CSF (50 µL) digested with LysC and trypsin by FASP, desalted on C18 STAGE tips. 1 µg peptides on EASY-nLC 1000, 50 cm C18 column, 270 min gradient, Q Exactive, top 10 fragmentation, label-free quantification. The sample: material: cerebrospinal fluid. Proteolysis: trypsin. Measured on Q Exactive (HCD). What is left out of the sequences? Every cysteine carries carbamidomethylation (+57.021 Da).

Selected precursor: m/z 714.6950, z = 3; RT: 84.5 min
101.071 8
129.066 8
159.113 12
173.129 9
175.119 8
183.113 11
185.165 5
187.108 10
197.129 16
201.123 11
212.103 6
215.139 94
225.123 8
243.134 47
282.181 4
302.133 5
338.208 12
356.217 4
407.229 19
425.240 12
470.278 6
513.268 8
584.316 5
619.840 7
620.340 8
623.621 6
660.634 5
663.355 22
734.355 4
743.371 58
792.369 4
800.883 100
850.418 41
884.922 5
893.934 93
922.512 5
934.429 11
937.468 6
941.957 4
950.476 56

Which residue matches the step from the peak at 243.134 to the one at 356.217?
The gap amounts to 113.083; the matching residue is leucine or isoleucine (L/I) at residue mass 113.084.

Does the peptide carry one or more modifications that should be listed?
The answer is no.

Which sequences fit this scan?
EILSVDCSANNPAQAQLRR (confidence 99%)

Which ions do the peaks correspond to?
101.07: immonium Q
159.11: internal-SV-CO
173.13: internal-LS-CO
175.12: y(1)
183.11: internal-LS-H2O
187.11: internal-SV
201.12: internal-LS
212.10: internal-NP
215.14: a(2)
225.12: b(2)-H2O
243.13: b(2)
302.13: internal-SVD
338.21: b(3)-H2O
356.22: b(3)
425.24: b(4)-H2O
470.28: y(8) 2+
584.32: y(10) 2+
619.84: y(11) 2+
620.34: y(11) 2+ isotope
663.36: y(12) 2+
743.37: y(13) 2+
792.37: y(14)-NH3 2+
800.88: y(14) 2+
850.42: y(15) 2+
884.92: y(16)-H2O 2+
893.93: y(16) 2+
941.96: y(17)-NH3 2+
950.48: y(17) 2+

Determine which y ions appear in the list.
y1, y8, y10, y11, y12, y13, y14, y15, y16 and y17.

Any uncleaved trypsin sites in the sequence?
The chain stayed uncut after R18, which makes 1.

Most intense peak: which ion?
The signal at m/z 800.883 corresponds to y(14) 2+, namely the last 14 residues (DCSANNPAQAQLRR), charge 2+.